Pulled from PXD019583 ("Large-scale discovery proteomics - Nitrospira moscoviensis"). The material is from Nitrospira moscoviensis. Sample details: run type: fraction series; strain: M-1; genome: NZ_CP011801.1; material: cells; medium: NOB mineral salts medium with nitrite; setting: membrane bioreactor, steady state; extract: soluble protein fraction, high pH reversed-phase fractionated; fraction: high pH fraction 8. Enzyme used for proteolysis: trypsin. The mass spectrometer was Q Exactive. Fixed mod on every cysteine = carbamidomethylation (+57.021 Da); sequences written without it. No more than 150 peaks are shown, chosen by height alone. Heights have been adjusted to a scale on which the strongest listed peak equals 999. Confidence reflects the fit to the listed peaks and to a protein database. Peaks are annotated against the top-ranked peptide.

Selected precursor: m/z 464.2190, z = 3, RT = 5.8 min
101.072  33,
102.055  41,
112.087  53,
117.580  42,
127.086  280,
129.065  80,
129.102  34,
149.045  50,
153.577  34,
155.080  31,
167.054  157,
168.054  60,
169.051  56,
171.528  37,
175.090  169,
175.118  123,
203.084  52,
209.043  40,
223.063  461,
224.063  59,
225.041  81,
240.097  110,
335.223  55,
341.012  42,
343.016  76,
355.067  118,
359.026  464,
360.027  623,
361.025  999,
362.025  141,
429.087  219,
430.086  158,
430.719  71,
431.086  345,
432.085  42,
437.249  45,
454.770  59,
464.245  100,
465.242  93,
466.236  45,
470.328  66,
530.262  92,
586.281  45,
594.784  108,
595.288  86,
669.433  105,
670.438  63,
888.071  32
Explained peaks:
m/z 175.118: y1 +R
m/z 430.719: y7²⁺
m/z 466.236: y8²⁺ +A
m/z 530.262: y9²⁺ +Q
m/z 594.784: y10²⁺ +E
m/z 203.084: b2 +AM
m/z 175.090: a2
m/z 101.072: Imm-Q
m/z 102.055: Imm-E
m/z 112.087: Imm-R-NH3
m/z 595.288: y10²⁺ 13C
Candidate: AMEQAGTNEQRR (90%)
Molecular formula: C53H91N21O21S
Calculated mass: 1389.6419 Da
Precursor mass error: -4.8 ppm
Bond coverage: 5 of 11
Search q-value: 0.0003
Protein match: Uncharacterized protein (NITMOv2_1101, A0A0K2GAB6)
Protein positions: 50-61
Protein's organism: Nitrospira moscoviensis
Observed mass: 1389.635 Da
Residues the ladder does not order: A1-M2, G6-R11